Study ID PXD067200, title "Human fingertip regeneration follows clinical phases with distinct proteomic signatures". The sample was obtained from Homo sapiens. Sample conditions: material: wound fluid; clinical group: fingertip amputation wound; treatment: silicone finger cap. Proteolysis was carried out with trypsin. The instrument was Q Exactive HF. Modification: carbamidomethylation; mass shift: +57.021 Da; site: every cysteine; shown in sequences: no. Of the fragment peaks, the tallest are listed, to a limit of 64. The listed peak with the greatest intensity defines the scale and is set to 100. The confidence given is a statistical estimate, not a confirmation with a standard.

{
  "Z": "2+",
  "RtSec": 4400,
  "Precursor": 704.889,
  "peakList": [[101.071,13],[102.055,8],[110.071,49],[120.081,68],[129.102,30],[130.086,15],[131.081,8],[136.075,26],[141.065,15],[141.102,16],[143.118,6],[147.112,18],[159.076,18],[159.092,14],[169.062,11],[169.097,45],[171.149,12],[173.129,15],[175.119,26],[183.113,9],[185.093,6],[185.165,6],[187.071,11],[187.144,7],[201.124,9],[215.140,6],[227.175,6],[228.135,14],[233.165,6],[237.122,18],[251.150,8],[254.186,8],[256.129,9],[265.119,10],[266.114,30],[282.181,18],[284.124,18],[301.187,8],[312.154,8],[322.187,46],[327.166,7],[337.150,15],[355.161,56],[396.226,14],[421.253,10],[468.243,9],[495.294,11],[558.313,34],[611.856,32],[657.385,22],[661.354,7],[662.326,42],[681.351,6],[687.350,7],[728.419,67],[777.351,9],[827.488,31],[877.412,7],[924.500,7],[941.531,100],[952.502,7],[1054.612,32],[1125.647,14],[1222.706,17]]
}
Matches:
1. (+42.01)-GSPAINVAVHVFR 85%
2. other 15%
Modifications: acetylation on the N-terminus
Calculated monoisotopic mass: 1407.7623 Da
Protein: Transthyretin (TTR, P02766)
Residues: 42-54
Species: Homo sapiens
Interpreted peaks:
175.119,y1
322.187,y2
421.253,y3
558.313,y4
657.385,y5
728.419,y6
827.488,y7
941.531,y8
1054.612,y9
1125.647,y10
1222.706,y11
611.856,y11^2
187.071,b2
284.124,b3
355.161,b4
468.243,b5
681.351,b7
924.500,y8-17
169.062,b2-18
266.114,b3-18
337.150,b4-18
159.076,a2
256.129,a3
327.166,a4
141.102,int PA-28
169.097,int PA
185.093,int SP
228.135,int IN
282.181,int PAI
396.226,int PAIN
495.294,int PAINV
110.071,immonium H
120.081,immonium F